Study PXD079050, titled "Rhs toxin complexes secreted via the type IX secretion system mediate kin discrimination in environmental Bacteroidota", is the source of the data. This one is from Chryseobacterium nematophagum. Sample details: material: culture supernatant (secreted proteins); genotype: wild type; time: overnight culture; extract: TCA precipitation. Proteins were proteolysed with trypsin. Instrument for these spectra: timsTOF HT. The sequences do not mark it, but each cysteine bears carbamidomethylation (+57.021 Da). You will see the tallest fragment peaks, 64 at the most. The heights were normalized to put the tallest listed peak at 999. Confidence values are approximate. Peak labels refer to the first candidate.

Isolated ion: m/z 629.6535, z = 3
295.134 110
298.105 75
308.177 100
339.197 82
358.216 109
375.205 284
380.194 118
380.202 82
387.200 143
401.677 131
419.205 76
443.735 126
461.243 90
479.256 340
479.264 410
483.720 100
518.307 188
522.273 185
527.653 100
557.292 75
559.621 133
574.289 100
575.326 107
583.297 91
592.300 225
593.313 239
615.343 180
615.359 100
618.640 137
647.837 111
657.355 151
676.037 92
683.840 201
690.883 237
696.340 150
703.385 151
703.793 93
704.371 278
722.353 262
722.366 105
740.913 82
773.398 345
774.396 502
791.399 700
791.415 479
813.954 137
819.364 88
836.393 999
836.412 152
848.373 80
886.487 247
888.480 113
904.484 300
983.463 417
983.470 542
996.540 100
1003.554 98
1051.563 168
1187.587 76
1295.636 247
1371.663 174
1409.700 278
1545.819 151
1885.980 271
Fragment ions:
  375.205 y3
  380.194 b3
  387.200 b7-H2O++
  443.735 b8-H2O++
  461.243 b4-H2O
  479.264 b4
  483.720 y8-NH3++
  522.273 y4
  574.289 b10-H2O++
  583.297 b10++
  592.300 y10++
  593.313 y5
  647.837 b11++
  696.340 y12-NH3++
  704.371 b6
  722.353 y6
  773.398 b7-H2O
  791.399 b7
  819.364 y7-NH3
  836.393 y7
  886.487 b8-H2O
  904.484 b8
  983.463 y8
  1051.563 b9
Sequences that fit:
#1 EHIVPQSLFNEAFPMK (confident)
Modifications: none | Elemental formula: C87H131N21O24S | Precursor mass error: -0.5 ppm | Bond coverage: 10 of 15 | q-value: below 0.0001 | Observed mass: 1885.939 Da